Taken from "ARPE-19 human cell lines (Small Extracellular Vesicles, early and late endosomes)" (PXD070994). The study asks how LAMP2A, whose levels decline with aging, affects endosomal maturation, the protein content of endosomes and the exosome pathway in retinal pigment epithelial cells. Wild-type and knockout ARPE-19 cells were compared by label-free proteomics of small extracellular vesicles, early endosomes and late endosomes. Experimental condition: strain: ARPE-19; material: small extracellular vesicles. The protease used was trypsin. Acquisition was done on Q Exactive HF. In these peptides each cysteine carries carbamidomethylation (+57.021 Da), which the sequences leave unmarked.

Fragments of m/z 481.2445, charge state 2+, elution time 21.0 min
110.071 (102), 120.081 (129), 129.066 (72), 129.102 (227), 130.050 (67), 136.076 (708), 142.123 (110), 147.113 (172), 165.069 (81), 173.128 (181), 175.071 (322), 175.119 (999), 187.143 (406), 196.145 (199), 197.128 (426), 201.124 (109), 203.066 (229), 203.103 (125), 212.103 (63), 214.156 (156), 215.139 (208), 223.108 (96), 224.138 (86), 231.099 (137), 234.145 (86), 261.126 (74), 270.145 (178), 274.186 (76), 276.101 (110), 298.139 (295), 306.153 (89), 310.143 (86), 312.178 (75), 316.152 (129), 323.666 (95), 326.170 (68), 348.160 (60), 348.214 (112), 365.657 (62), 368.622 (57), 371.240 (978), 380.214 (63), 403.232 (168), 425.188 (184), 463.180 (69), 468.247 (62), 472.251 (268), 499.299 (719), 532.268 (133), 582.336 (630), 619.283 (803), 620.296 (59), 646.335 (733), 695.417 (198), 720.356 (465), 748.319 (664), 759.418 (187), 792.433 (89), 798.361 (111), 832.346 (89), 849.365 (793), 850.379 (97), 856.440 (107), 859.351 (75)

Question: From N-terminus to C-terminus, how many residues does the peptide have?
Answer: Its length is 8 residues.

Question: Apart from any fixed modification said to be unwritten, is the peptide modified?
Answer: Yes, this peptide has oxidation on M4.

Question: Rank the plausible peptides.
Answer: DSLM(+15.99)QPVR [99%]

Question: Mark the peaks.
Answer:
a2	175.07
y1	175.12
b2	203.07
y2	274.19
b3-H2O	298.14
b3	316.15
y5++	323.67
int. SLM(+15.99)	348.16
y6-CH4SO++	348.21
y3	371.24
y6++	380.21
y4	499.30
y5-CH4SO	582.34
y5	646.34
y6-CH4SO	695.42
y6	759.42

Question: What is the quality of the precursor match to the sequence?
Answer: Against the calculated m/z of 481.2422, the error is +4.8 ppm.

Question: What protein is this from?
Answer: Vacuolar protein sorting-associated protein 4A (VPS4A, Q9UN37), residues 340 to 347.

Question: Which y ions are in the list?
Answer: y1, y2, y3, y4, y5 and y6.

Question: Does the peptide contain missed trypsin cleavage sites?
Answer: No missed sites.